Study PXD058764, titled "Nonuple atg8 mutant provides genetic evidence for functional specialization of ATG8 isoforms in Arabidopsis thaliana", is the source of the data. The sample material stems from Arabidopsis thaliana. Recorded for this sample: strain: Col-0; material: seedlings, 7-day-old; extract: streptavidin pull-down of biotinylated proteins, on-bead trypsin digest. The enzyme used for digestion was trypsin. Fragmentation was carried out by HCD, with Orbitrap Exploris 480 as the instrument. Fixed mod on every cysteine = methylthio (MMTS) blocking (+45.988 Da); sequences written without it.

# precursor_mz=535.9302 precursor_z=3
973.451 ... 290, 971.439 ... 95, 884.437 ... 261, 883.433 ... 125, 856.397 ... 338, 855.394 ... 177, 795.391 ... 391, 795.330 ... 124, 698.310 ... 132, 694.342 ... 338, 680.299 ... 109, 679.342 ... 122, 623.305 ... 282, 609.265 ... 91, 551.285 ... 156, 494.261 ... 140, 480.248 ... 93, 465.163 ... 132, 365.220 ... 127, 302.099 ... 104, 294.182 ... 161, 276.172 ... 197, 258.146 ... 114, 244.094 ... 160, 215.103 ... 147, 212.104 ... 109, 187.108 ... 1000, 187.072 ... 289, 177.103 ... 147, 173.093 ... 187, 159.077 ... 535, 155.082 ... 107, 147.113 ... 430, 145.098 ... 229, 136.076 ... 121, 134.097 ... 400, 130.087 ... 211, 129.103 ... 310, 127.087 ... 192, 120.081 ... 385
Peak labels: 147.113 y1 +K, 294.182 y2 +F, 365.220 y3 +A, 494.261 y4 +E, 623.305 y5 +E, 694.342 y6 +A, 795.391 y7 +T, 173.093 b2 +AT, 698.310 b8, 129.103 y1-H2O, 130.087 y1-NH3, 276.172 y2-H2O, 155.082 b2-H2O, 212.104 b3-H2O, 609.265 b7-H2O, 680.299 b8-H2O, 145.098 a2, 120.081 F immonium
Peptide call: ATGPNGEALTAEEAFK (prob. 0.99)
Molecular formula: C69H108N18O26
Share of listed intensity explained: 43%
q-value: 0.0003
Stretches of unproven order: A1-T2, G3-A8